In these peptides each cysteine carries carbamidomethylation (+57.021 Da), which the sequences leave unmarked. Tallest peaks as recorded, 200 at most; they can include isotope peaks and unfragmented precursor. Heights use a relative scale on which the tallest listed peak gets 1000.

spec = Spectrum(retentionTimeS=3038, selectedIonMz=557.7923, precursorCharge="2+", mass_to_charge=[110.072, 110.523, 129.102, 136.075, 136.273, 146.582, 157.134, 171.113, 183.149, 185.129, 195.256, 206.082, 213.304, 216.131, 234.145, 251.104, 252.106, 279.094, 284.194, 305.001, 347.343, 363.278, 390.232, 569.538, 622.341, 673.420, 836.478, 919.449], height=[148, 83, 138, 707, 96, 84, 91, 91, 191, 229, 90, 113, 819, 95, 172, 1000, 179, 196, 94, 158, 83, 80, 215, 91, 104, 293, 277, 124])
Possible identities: {"DYYGLLGVSK": "probable"}
Calculated monoisotopic mass: 1113.5706 Da
Mass error: -0.5 ppm
Share of listed intensity explained: 57%
Bonds covered: 4 of 9
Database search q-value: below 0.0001
Protein: Chaperone protein DnaJ 2 (dnaJ2, P9WNV7)
Location: 4-13
Observed mass: 1113.570 Da
What each peak is: y1-H2O+ at 129.102; immonium Y at 136.075; int(GL) at 171.113; y2-H2O+ at 216.131; y2+ at 234.145; a2+ at 251.104; a2+ iso1 at 252.106; b2+ at 279.094; int(GLL) at 284.194; y4+ at 390.232; y7+ at 673.420; y8+ at 836.478

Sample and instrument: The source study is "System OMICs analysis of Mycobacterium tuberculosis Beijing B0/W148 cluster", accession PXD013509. Sample species: Mycobacterium tuberculosis. Conditions of this sample: material: cells; medium: Middlebrook 7H9 with OADC; extract: whole-cell lysate, in-gel trypsin digest. Proteins were cut into peptides with trypsin. Recorded on Q Exactive.